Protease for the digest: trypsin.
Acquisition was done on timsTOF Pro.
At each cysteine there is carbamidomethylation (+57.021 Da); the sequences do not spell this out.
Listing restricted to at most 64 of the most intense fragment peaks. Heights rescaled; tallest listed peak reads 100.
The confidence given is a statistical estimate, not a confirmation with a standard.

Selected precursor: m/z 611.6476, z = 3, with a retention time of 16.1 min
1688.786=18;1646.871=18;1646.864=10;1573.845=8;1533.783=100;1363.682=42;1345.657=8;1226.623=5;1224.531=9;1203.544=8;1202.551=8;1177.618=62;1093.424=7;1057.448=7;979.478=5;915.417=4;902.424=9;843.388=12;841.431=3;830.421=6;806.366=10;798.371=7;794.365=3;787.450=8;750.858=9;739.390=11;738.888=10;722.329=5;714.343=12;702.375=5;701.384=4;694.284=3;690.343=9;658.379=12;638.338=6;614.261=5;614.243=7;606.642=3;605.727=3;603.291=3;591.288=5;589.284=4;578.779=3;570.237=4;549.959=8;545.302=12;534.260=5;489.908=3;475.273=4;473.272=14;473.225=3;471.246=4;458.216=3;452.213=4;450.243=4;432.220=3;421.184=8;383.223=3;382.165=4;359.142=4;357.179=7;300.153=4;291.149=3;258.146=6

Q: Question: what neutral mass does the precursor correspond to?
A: That works out to 1831.921 Da: (m/z − 1.00728) × 3.

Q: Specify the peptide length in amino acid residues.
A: Length: 17 residues.

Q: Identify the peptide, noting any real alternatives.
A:
- DALGLGEPHIEEVPTQK 99%

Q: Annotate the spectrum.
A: 258.146 y2-NH3; 300.153 b3; 357.179 b4; 421.184 internal GEPH; 471.246 internal IEEV; 473.272 y4; 701.384 y6; 738.888 y13++; 739.390 y13++ 13C; 830.421 y7; 1177.618 y10; 1345.657 y12-H2O; 1363.682 y12; 1533.783 y14; 1646.871 y15